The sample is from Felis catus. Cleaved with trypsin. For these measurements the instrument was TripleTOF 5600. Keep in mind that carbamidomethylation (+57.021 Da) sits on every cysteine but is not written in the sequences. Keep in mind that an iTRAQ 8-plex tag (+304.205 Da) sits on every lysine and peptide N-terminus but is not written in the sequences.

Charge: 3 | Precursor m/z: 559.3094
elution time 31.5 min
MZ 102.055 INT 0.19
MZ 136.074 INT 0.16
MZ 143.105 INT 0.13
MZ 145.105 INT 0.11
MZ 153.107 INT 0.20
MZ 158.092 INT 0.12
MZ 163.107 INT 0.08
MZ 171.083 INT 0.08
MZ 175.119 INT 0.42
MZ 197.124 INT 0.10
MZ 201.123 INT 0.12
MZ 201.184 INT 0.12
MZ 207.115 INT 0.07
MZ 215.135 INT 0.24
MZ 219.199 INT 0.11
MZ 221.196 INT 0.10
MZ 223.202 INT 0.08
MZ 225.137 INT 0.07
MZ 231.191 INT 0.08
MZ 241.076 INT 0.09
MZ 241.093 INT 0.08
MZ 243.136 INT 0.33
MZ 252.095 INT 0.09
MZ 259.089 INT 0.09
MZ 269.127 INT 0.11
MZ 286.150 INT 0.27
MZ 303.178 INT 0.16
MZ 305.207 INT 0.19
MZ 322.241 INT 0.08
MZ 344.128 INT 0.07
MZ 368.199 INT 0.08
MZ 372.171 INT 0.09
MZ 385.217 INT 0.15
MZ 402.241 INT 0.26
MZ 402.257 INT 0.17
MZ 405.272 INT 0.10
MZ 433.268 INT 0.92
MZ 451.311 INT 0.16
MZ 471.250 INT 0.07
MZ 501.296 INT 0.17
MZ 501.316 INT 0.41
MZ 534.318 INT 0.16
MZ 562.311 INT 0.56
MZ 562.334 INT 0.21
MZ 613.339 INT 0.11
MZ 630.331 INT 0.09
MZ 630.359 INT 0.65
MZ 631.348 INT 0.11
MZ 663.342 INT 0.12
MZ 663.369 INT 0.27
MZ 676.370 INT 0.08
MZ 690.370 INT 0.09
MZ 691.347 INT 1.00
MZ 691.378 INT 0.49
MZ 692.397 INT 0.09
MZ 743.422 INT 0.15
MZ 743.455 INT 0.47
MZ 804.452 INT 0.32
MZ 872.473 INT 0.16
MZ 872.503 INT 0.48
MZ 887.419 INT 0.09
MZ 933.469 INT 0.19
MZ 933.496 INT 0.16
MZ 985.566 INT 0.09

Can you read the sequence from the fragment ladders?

The neutral mass is 1674.906 Da for the 3+ precursor at m/z 559.3094.

For the y series, read from the C-terminus and start from water plus a proton (19.018):
y1 175.119: +156.101 = R
y2 303.178: +128.059 = Q
y3 402.241: +99.063 = V
y4 501.316: +99.075 = V
y5 630.359: +129.043 = E
y6 743.455: +113.096 = L/I
y8 985.566: +242.111 = a gap, perhaps E + L/I, or N + Q
From the last y ion to the whole peptide (MH+): 690.35 = a gap of unknown composition

b series | from N-terminus | start H+ (1.007):
b1 433.268: +432.261 = Q with the terminal +304.21
b2 562.311: +129.043 = E
b3 691.347: +129.036 = E

Partial sequence: QEE[242.111 Da]LEVVQR. Each L may be isoleucine.

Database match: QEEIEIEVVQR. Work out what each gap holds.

The gap of 242.111 is IE, calculated 242.127.
Whole peptide: calculated 1674.910 Da, measured 1674.906.

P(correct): 99%
Ion assignments: Imm-E = 102.055; y1-NH3 = 158.092; y1 = 175.119; int. EI = 243.136; y2-NH3 = 286.150; y2 = 303.178; y3-NH3 = 385.217; y3 = 402.241; a1 = 405.272; b1 = 433.268; y4 = 501.316; a2 = 534.318; b2 = 562.311; y5-NH3 = 613.339; y5 = 630.359; a3 = 663.369; b3 = 691.347; y6 = 743.455; b4 = 804.452; y7 = 872.473; b5 = 933.496; y8 = 985.566